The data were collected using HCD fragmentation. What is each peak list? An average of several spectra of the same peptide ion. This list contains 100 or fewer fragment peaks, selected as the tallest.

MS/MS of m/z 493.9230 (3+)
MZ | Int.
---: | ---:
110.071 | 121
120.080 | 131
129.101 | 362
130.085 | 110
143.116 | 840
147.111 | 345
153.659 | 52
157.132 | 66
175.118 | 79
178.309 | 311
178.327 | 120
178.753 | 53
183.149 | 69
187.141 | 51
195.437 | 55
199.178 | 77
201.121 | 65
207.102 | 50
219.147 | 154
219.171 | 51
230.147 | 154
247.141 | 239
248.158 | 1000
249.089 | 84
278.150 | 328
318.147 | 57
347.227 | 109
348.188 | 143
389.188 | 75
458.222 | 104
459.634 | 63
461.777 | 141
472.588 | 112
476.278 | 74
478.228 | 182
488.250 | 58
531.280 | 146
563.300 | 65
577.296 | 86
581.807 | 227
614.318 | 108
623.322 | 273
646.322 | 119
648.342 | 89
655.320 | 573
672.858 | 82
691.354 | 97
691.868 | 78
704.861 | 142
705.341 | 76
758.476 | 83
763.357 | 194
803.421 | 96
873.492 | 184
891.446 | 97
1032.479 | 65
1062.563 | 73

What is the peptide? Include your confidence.
1. AVM[Oxidation]TGLKDAVAEMK, secure

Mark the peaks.
147.111 (y1), 278.150 (y2), 478.228 (y4), 577.296 (y5), 763.357 (y7), 891.446 (y8), 531.280 (y10^2+), 581.807 (y11^2+), 655.320 (y12^2+), 704.861 (y13^2+), 318.147 (b3), 129.101 (y1-18), 130.085 (y1-17), 389.188 (y3-18), 623.322 (y12-64^2+), 646.322 (y12-18^2+), 672.858 (y13-64^2+), 143.116 (a2), 472.588 (precursor-64^3+), 249.089 (internal-M[Oxidation]T)